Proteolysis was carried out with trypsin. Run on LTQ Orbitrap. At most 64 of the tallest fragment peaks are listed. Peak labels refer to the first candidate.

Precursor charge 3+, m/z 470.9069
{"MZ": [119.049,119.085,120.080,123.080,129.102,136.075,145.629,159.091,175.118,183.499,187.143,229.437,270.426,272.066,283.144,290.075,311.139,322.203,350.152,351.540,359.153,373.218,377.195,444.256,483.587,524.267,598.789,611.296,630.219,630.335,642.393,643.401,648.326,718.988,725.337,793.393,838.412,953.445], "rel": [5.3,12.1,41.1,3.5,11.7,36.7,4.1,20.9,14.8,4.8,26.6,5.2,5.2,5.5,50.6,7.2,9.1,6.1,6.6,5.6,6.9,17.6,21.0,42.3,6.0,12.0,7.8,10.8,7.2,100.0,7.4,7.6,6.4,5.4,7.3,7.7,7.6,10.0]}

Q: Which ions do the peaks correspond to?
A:
y1 +R 175.118
y3 +AM 377.195
y4 +F 524.267
y5 +S 611.296
y6 +N 725.337
y7 +I 838.412
y8 +D 953.445
y10++ +DK 598.789
a2 187.143
FAM internal 350.152
DKD internal 359.153
Imm-F 120.080

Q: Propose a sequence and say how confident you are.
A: TLDKDINSFAMR
Certainty: 0.99
Next best: -

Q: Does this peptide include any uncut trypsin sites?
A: 1 in total, after K4.

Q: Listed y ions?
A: y1, y3, y4, y5, y6, y7, y8 and y10.